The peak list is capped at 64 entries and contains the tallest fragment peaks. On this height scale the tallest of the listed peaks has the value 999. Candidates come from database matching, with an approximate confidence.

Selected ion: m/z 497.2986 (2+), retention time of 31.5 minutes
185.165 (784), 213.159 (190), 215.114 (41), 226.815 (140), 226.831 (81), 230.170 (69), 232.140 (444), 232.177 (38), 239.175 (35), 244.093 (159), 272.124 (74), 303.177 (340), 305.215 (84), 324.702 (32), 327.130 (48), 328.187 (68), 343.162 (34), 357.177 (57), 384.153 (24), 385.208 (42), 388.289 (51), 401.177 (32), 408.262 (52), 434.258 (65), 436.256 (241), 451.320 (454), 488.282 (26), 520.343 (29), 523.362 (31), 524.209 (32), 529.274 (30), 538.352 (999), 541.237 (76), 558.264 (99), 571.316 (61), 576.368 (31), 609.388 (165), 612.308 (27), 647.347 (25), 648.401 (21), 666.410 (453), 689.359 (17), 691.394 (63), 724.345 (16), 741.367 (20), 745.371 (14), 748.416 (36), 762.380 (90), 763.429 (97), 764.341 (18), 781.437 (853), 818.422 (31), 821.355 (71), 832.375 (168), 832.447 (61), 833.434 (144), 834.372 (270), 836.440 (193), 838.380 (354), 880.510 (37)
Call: LVDGASK[+304.2071] 0.99
PTMs: a TMTpro tag on K7
Calculated mass: 992.5827 Da
Error: -0.1 ppm
Share of listed intensity explained: 55%
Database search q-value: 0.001
Neutral mass: 992.583 Da
Ion assignments: a2 (185.17), b2 (213.16), int DGA (244.09), int VDG (272.12), tag ion (305.22), y4-H2O^2 (324.70), b3 (328.19), int VDGA (343.16), b4 (385.21), y1 (451.32), y2-H2O (520.34), y2 (538.35), y3 (609.39), y4-H2O (648.40), y4 (666.41), y5-H2O (763.43), y5 (781.44), y6 (880.51)

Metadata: The peptides come from proteins digested with trypsin. Which instrument? Orbitrap Fusion Lumos.